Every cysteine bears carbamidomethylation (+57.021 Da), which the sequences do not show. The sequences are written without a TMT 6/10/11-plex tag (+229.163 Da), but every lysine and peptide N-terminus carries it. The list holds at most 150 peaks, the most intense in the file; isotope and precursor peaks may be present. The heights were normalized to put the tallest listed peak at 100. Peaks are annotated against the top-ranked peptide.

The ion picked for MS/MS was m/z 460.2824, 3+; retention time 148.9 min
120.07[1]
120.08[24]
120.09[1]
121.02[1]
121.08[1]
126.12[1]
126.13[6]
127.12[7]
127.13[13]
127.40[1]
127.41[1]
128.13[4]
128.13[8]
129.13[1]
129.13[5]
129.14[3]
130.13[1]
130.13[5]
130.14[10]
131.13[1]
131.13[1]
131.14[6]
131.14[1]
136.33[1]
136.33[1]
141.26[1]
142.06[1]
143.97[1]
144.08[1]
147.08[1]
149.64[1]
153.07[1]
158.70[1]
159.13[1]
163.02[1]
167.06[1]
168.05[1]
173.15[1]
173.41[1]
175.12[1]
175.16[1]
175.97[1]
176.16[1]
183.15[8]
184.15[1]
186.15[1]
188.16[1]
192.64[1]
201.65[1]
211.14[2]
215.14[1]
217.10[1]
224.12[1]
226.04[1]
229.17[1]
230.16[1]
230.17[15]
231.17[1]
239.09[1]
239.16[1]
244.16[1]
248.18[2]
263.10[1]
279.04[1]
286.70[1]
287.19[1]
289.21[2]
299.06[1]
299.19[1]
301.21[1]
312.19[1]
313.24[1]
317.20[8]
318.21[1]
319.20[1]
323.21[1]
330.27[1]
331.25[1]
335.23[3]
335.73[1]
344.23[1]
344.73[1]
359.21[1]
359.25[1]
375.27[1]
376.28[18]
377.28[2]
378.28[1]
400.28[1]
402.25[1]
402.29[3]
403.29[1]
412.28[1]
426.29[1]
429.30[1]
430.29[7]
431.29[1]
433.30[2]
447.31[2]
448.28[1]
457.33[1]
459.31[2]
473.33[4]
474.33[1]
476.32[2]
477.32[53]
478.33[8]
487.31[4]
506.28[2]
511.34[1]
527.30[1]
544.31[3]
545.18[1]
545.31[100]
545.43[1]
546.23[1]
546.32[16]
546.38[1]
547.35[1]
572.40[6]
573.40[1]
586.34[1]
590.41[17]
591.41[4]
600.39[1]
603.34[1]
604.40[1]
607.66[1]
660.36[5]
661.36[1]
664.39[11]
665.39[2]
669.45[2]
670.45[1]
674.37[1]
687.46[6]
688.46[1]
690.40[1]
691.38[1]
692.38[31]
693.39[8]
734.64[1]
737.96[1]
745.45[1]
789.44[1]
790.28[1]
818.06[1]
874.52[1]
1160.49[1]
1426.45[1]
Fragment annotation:
* 120.08 = immonium F
* 121.08 = immonium F isotope
* 126.12 = reporter
* 126.13 = reporter
* 127.12 = reporter
* 127.13 = reporter
* 128.13 = reporter
* 128.13 = reporter
* 129.13 = reporter
* 129.13 = reporter
* 129.14 = reporter
* 130.13 = reporter
* 130.13 = reporter
* 130.14 = reporter
* 131.13 = reporter
* 131.14 = reporter
* 131.14 = reporter
* 183.15 = int(PL-CO)
* 184.15 = int(PL-CO) isotope
* 211.14 = int(PL)
* 215.14 = int(LT)
* 230.16 = y2-H2O++
* 230.17 = cleaved tag
* 231.17 = cleaved tag isotope
* 239.16 = y2++
* 263.10 = int(DF)
* 286.70 = y3-H2O++
* 287.19 = y3-NH3++
* 289.21 = a1
* 312.19 = int(PLT)
* 317.20 = b1
* 318.21 = b1 isotope
* 335.23 = y4-H2O++
* 335.73 = y4-H2O++ isotope
* 344.23 = y4++
* 344.73 = y4++ isotope
* 359.25 = y1-NH3
* 376.28 = y1
* 377.28 = y1 isotope
* 378.28 = y1 2nd isotope
* 402.29 = a2
* 403.29 = a2 isotope
* 412.28 = b2-H2O
* 430.29 = b2
* 431.29 = b2 isotope
* 459.31 = y2-H2O
* 477.32 = y2
* 478.33 = y2 isotope
* 527.30 = b3-H2O
* 545.31 = b3
* 546.32 = b3 isotope
* 572.40 = y3-H2O
* 573.40 = y3-H2O isotope
* 590.41 = y3
* 591.41 = y3 isotope
* 664.39 = a4
* 665.39 = a4 isotope
* 669.45 = y4-H2O
* 670.45 = y4-H2O isotope
* 674.37 = b4-H2O
* 687.46 = y4
* 688.46 = y4 isotope
* 692.38 = b4
* 693.39 = b4 isotope
* 789.44 = b5
Proposed sequence: SIDFPLTK - secure
PTMs: only the fixed ones; Calculated monoisotopic mass: 1377.8273 Da; Precursor error: -1.4 ppm; Intensity explained: 89%; Taxon: Homo sapiens; Neutral mass: 1377.825 Da; Order taken from the database: none

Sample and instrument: The sample derives from Homo sapiens. Conditions of this sample: material: lung tissue; clinical group: never-smoker lung adenocarcinoma without EGFR or ALK alteration; extract: tryptic peptides, high-pH reversed-phase fraction, global proteome; fraction: 10. Protease for the digest: trypsin. Mass spectrometer: Q Exactive. Fragmentation method: HCD.